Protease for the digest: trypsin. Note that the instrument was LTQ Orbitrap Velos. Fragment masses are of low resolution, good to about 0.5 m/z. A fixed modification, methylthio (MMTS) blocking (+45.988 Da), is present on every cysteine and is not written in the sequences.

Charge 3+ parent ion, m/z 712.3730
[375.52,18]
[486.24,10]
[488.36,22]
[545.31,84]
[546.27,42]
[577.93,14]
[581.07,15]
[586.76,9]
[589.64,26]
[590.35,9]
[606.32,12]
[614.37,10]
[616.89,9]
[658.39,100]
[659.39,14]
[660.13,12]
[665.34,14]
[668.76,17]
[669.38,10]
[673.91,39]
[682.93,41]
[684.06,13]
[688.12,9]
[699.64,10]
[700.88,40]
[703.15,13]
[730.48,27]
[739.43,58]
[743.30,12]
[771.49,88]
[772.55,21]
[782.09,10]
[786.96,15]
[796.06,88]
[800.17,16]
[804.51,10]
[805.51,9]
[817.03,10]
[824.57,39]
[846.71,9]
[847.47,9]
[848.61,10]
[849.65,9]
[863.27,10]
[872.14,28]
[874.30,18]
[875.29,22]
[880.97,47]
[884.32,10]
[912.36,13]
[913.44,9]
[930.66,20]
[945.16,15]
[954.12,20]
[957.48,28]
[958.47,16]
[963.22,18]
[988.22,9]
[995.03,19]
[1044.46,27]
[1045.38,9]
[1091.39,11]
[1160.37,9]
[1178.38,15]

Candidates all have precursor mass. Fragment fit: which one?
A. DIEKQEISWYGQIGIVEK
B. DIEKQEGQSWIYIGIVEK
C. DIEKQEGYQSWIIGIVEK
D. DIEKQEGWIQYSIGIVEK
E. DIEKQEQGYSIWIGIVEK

(C)

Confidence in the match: 0.99
Peaks accounted for:
486.24,b4
488.36,y4
545.31,y5
586.76,y10(2+)
614.37,b5
658.39,y6
659.39,y6+i
673.91,b11-H2O(2+) or y17(3+)
682.93,b11(2+)
739.43,b12(2+)
743.30,b6
771.49,y7
772.55,y7+i
796.06,b13(2+)
800.17,b7
824.57,b14(2+)
880.97,b15(2+)
930.66,b16(2+)
954.12,y16(2+)
957.48,y8
958.47,y8+i
995.03,b17(2+)
1044.46,y9
1045.38,y9+i
1091.39,b9
1178.38,b10